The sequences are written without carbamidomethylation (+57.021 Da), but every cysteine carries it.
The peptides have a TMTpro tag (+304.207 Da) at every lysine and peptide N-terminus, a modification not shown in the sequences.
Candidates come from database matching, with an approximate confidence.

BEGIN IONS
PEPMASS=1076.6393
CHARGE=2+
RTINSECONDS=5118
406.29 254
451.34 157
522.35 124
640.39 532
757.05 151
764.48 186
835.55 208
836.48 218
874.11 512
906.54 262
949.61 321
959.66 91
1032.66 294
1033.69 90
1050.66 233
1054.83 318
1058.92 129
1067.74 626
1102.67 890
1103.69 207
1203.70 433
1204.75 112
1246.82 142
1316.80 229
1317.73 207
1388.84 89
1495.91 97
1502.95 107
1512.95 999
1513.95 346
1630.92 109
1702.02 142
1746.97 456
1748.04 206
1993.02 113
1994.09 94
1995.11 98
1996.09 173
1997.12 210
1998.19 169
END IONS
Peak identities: 406.29 -> b1 | 451.34 -> y1 | 522.35 -> y2 | 640.39 -> b3 | 757.05 -> y12^2+ | 764.48 -> y4 | 835.55 -> y5 | 836.48 -> b5 | 874.11 -> y14^2+ | 906.54 -> y6 | 949.61 -> b6 | 1032.66 -> b7-H2O | 1033.69 -> b7-H2O isotope | 1050.66 -> b7 | 1067.74 -> precursor-H2O^2+ | 1102.67 -> y8 | 1103.69 -> y8 isotope | 1203.70 -> y9 | 1204.75 -> y9 isotope | 1246.82 -> b9 | 1316.80 -> y10 | 1388.84 -> b11 | 1495.91 -> y12-NH3 | 1502.95 -> b12 | 1512.95 -> y12 | 1513.95 -> y12 isotope | 1630.92 -> b13 | 1702.02 -> b14 | 1746.97 -> y14 | 1748.04 -> y14 isotope
Candidate sequences:
#1 TPHPVLTPVAANQAK - secure, 99%
Modified residues: only the fixed ones
Formula: C85[13C]14H164N22[15N]4O26
Calculated mass: 2151.2661 Da
Bond coverage: 11 of 14
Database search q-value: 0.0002
Protein's organism: Homo sapiens
Precursor neutral mass: 2151.264 Da
Residues whose order the peaks leave open: P2-H3, P4-V5, P8-V9

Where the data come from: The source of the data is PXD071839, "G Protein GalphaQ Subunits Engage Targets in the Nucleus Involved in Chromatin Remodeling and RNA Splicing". The sample material stems from Homo sapiens. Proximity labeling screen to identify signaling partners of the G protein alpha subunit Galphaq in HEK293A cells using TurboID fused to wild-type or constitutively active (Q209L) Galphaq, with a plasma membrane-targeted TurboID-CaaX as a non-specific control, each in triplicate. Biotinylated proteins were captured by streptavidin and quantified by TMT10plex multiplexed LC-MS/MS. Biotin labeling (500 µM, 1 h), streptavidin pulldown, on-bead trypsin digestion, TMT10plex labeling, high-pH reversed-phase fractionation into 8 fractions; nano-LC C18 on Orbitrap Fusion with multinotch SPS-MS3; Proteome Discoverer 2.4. Experimental condition: strain: HEK293A; material: cells; extract: streptavidin pulldown of biotinylated proteins; multiplexed conditions: Galphaq(Q209L)-TurboID, Galphaq(wild type)-TurboID, TurboID-CaaX control. Peptides were produced with trypsin as the protease. Fragmentation was carried out by CID, with Orbitrap Fusion as the instrument. Fragment masses are of low resolution, good to about 0.5 m/z.